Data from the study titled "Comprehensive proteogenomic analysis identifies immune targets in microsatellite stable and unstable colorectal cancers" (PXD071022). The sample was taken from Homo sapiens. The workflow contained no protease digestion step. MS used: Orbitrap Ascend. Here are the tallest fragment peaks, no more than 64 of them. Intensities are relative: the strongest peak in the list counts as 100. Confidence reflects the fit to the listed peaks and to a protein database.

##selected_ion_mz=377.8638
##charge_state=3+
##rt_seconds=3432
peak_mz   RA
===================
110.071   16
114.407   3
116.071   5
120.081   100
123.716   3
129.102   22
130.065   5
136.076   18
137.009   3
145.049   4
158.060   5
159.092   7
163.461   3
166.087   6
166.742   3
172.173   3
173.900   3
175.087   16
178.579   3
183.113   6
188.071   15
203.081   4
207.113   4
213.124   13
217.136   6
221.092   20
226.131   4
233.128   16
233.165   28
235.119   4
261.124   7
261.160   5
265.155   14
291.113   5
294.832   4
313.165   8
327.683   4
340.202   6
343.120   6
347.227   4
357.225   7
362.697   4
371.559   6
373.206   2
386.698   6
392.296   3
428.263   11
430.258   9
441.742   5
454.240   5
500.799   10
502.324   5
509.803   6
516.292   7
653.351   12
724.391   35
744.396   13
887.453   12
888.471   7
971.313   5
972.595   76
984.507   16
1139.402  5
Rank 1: FPYAHRFPP
Match confidence: firm, 99%
Mods: none | Error: +3.0 ppm | Intensity explained: 37% | Cleavages seen: 8 of 8 | Neutral mass: 1130.570 Da | Order taken from the database: none
Assigned peaks: 116.071 [y(1)], 213.124 [y(2)], 516.292 [y(4)], 653.351 [y(5)], 724.391 [y(6)], 362.697 [y(6)^2+], 887.453 [y(7)], 984.507 [y(8)], 386.698 [b(6)^2+], 217.136 [a(2)], 110.071 [immonium H], 120.081 [immonium F], 136.076 [immonium Y]